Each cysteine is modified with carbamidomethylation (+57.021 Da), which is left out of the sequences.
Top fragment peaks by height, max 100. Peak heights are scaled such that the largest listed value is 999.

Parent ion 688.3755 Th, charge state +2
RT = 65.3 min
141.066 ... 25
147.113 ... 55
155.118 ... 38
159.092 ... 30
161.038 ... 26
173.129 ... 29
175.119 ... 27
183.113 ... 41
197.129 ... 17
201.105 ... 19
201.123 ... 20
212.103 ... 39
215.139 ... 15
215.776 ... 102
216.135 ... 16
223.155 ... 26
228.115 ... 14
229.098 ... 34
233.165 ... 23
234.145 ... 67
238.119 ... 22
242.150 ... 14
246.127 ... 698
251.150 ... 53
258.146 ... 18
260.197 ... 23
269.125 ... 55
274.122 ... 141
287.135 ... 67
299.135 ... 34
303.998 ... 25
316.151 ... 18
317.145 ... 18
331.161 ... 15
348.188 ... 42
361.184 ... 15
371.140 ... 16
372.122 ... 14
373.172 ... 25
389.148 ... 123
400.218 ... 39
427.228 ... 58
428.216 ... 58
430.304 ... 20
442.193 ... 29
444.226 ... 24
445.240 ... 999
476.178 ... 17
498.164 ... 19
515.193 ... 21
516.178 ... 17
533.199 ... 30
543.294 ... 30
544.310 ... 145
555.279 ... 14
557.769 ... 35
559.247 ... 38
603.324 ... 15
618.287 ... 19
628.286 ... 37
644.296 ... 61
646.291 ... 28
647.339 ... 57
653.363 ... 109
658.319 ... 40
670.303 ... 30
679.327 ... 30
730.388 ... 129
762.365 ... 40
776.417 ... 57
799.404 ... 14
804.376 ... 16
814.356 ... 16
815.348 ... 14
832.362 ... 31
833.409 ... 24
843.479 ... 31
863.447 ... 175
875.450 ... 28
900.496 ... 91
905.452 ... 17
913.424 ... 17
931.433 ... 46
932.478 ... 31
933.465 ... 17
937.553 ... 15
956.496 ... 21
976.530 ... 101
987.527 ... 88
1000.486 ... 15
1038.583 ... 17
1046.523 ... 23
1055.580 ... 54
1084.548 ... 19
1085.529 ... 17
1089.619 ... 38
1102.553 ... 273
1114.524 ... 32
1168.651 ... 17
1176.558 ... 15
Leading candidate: GTQLLSSGSDGLLK 0.90
Formula: C58H102N16O22 | Calculated mass: 1374.7355 Da | Precursor error: +0.7 ppm | Bonds covered: 7 of 13 | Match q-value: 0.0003 | From protein: Transducin beta-like protein 3 (TBL3, Q2KJJ5) | Observed mass: 1374.736 Da | Order not shown by the fragments: G1-Q3, S7-D10, G11-L12
Peak labels:
  863.45 y9
  976.53 y10
  287.14 b3
  776.42 y8
  147.11 y1
  269.13 b3-H2O
  400.22 b4
  1089.62 y11
  141.07 b2-H2O
  260.20 y2
  430.30 y4

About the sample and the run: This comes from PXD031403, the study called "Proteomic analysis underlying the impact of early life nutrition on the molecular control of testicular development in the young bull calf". Sample source (organism): Bos taurus. Sample conditions: material: testes parenchyma. Enzyme used for proteolysis: trypsin. MS instrument: Q Exactive | fragmentation: HCD.